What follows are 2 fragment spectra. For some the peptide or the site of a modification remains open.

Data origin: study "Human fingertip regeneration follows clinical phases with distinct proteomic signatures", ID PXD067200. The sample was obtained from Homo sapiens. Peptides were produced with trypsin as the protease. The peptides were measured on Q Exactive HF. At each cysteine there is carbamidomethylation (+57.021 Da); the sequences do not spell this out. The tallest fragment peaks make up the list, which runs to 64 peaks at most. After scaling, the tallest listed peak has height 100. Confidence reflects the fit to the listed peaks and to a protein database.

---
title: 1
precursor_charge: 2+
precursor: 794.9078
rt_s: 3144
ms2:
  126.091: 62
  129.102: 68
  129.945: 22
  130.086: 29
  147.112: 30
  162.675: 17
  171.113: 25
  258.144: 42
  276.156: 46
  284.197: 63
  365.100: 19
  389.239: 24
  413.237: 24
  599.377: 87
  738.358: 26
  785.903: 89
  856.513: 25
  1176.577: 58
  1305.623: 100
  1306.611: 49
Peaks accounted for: 147.11 y_1 +K; 276.16 y_2 +E; 389.24 y_3 +L; 599.38 y_5 +PL; 856.51 y_7 +EK; 1176.58 y_9 +CC; 1305.62 y_10 +E; 738.36 y_11^2 +K[Acetyl]; 284.20 b_2 +LK[Acetyl]; 413.24 b_3 +E; 129.10 y_1-H2O; 130.09 y_1-NH3; 258.14 y_2-H2O; 785.90 precursor-H2O^2; 126.09 imm(K(ac)-NH3)
Ranked matches:
#1 LK[Acetyl]ECCEKPLLEK, 60%
#2 [Acetyl]-LKECCEKPLLEK, 25%
Same sequence; the site is what is uncertain.
Protein match: Albumin (ALB, P02768)
Residues: 299-310

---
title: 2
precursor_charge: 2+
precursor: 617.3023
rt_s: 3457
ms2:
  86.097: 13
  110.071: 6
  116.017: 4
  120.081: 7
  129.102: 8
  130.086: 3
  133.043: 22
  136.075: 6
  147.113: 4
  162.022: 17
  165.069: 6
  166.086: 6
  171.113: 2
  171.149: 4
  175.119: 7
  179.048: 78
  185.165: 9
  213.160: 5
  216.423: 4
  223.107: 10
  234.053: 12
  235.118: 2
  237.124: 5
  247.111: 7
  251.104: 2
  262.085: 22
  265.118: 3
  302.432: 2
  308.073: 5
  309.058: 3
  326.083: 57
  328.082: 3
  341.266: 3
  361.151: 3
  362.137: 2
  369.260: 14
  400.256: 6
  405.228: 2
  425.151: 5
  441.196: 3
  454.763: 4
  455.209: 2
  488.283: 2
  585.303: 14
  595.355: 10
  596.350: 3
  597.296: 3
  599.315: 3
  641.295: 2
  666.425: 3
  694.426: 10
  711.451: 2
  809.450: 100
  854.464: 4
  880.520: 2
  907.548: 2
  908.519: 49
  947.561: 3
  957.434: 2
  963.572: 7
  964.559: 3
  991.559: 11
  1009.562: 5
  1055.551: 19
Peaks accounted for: 179.05 y_1 +C; 326.08 y_2 +M[Oxidation]; 425.15 y_3 +V; 213.16 b_2 +LV; 369.26 b_3 +R; 595.36 b_5 +PE; 694.43 b_6 +V; 809.45 b_7 +D; 405.23 b_7^2; 908.52 b_8 +V; 454.76 b_8^2; 1055.55 b_9 +M[Oxidation]; 262.09 y_2-CH4SO; 308.07 y_2-H2O; 361.15 y_3-CH4SO; 991.56 b_9-CH4SO; 185.17 a_2; 341.27 a_3; 666.43 a_6; 880.52 a_8; 585.30 precursor-CH4SO^2; 247.11 int VM[Oxidation]; 362.14 int DVM[Oxidation]; 441.20 int PEVD; 86.10 imm(L/I); 133.04 imm(C(cam))
Ranked matches:
#1 LVRPEVDVM[Oxidation]C, 99%
Calculated monoisotopic mass: 1232.5893 Da
Explained intensity: 73%
Bonds covered: 7 of 9
Protein match: Albumin (ALB, P02768)
Residues: 139-148